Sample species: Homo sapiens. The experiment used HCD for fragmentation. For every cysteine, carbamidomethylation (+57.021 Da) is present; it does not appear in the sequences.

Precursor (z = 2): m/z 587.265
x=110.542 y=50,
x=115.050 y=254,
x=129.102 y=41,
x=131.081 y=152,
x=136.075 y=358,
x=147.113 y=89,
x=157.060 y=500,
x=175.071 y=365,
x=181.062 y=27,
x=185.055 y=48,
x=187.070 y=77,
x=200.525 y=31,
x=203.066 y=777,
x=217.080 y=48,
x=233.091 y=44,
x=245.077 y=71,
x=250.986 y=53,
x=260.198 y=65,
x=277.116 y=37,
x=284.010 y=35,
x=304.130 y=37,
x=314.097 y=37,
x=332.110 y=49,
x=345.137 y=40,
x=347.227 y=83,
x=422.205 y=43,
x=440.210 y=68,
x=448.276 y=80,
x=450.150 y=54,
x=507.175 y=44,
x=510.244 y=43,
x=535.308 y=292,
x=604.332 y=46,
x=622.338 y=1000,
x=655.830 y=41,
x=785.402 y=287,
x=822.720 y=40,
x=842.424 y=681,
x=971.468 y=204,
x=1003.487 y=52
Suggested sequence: SDEGYSSTSIK, 0.99
Calculated monoisotopic mass: 1172.5197 Da
Explained intensity: 74%
Bond coverage: 9 of 10
Protein's organism: Homo sapiens
Residues the ladder does not order: S1-D2
Labelled peaks:
y1: 147.113
y2: 260.198
y3: 347.227
y4: 448.276
y5: 535.308
y6: 622.338
y7: 785.402
y8: 842.424
y9: 971.468
b2: 203.066
b3: 332.110
y1-H2O: 129.102
y6-H2O: 604.332
b2-H2O: 185.055
b3-H2O: 314.097
a2: 175.071
internal EG: 187.070
internal DE-CO: 217.080
internal DE: 245.077
immonium Y: 136.075